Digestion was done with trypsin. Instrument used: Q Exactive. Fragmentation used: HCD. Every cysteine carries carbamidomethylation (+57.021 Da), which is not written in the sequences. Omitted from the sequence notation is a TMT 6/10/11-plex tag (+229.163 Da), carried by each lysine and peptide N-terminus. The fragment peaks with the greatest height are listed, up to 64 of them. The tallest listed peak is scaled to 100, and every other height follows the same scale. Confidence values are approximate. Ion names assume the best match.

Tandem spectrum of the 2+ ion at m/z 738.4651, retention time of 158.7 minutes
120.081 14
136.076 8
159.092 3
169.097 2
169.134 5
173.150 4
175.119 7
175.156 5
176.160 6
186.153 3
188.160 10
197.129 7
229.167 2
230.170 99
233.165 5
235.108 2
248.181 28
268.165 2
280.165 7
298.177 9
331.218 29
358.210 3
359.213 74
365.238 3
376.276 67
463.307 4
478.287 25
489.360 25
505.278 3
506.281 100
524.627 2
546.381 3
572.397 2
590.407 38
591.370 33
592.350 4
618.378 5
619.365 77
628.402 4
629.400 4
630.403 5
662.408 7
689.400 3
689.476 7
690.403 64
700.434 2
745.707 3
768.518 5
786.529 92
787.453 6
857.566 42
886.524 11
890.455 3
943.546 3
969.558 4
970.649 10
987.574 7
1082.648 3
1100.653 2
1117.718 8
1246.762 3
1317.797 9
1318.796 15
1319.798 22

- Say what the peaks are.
  376.276: y1
489.360: y2
590.407: y3
689.476: y4
786.529: y5
857.566: y6
970.649: y7
1117.718: y8
359.213: b1
506.281: b2
619.365: b3
690.403: b4
787.453: b5
886.524: b6
987.574: b7
1100.653: b8
572.397: y3-H2O
768.518: y5-H2O
969.558: b7-H2O
1082.648: b8-H2O
331.218: a1
478.287: a2
591.370: a3
662.408: a4
169.097: int AP
169.134: int PV-CO
197.129: int PV
268.165: int APV
280.165: int PVT-H2O
298.177: int PVT
120.081: immonium F
230.170: tag ion

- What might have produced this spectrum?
  1. EFIAPVTLK (0.99)

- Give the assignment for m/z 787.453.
  The annotation at m/z 787.453 is b5, which stands for the first 5 residues (EFIAP), charge 1+.

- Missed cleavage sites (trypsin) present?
  Zero.